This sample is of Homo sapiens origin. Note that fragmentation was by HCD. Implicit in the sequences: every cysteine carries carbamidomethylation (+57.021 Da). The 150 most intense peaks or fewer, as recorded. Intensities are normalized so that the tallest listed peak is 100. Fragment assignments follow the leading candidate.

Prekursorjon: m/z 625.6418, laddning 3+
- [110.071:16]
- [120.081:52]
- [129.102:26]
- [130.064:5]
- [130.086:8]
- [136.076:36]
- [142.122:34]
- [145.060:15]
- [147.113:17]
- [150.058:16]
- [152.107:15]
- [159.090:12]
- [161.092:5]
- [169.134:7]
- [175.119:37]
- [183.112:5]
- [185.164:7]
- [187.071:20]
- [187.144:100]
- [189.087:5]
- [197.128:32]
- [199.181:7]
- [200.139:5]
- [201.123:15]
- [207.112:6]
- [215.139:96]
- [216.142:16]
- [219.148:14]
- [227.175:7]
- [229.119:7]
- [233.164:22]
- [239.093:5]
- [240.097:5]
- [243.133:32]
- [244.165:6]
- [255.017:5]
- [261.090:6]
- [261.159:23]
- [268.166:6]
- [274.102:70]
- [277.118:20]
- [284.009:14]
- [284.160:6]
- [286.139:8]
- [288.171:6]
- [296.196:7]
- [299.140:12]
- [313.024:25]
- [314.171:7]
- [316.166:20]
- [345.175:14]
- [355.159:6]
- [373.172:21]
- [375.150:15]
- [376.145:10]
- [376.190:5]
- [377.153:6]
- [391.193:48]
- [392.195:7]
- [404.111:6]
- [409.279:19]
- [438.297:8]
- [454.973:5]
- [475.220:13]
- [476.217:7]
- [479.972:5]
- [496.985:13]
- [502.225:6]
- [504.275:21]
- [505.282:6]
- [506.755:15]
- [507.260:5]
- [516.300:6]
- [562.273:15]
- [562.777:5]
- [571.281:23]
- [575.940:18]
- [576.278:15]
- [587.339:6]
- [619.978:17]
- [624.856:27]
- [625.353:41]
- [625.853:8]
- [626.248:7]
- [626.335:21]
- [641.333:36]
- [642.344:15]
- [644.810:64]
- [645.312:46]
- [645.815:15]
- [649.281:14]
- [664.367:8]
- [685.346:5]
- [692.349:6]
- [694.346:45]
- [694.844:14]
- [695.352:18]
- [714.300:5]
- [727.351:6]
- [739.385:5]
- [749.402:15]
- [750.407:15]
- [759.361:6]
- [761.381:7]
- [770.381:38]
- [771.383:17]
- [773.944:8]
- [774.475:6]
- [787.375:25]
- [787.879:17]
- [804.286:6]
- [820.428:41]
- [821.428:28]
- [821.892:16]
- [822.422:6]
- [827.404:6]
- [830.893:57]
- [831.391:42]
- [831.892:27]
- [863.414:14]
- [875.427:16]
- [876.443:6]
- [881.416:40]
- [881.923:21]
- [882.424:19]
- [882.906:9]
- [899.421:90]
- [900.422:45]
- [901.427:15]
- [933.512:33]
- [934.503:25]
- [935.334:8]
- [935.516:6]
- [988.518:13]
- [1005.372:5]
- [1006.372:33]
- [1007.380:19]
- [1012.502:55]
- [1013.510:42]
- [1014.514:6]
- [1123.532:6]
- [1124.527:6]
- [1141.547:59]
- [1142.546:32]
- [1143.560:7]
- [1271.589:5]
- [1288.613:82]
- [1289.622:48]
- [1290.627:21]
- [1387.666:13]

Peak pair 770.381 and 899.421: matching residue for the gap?
The spacing comes out at 129.040. That corresponds to glutamate (E), residue mass 129.043.

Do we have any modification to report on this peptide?
No modification to report.

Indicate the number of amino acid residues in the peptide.
16 residues long.

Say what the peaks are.
175.119 y1 +R, 391.193 y3 +SE, 504.275 y4 +I, 641.333 y5 +H, 770.381 y6 +E, 899.421 y7 +E, 1012.502 y8 +I, 506.755 y8^2, 1141.547 y9 +E, 571.281 y9^2, 1288.613 y10 +F, 644.810 y10^2, 694.346 y11^2 +V, 787.375 y13^2 +GE, 830.893 y14^2 +S, 881.416 y15^2 +T, 215.139 b2 +IT, 863.414 b8, 1123.532 y9-H2O, 1124.527 y9-NH3, 562.273 y9-H2O^2, 1271.589 y10-NH3, 685.346 y11-H2O^2, 821.892 y14-H2O^2, 197.128 b2-H2O, 284.160 b3-H2O, 187.144 a2, 145.060 int(SG), 161.092 int(TS-CO), 183.112 int(IS-H2O), 187.071 int(GE), 189.087 int(TS), 201.123 int(IS), 229.119 int(EV), 243.133 int(EI), 274.102 int(SGE), 277.118 int(FE), 286.139 int(GEV), 373.172 int(SGEV), 375.150 int(TSGE), 110.071 immonium H, 120.081 immonium F, 216.142 b2 13C, 392.195 y3 13C, 505.282 y4 13C, 507.260 y8^2 13C, 562.777 y9-H2O^2 13C, 645.312 y10^2 13C, 645.815 y10^2 13C2, 694.844 y11^2 13C, 695.352 y11^2 13C2, 771.383 y6 13C, 787.879 y13^2 13C, 831.391 y14^2 13C, 831.892 y14^2 13C2, 881.923 y15^2 13C, 882.424 y15^2 13C2, 900.422 y7 13C, 901.427 y7 13C2, 1013.510 y8 13C, 1014.514 y8 13C2, 1142.546 y9 13C, 1289.622 y10 13C, 1290.627 y10 13C2

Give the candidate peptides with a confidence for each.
{"ITSGEVFEIEEHISER": "99%"}

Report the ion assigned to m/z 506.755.
The ion at m/z 506.755 is y8^2, corresponding to the last 8 residues (IEEHISER), charge 2+.

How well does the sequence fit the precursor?
Calculated m/z 625.6425 implies an error of -1.2 ppm.

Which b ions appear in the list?
b2 and b8.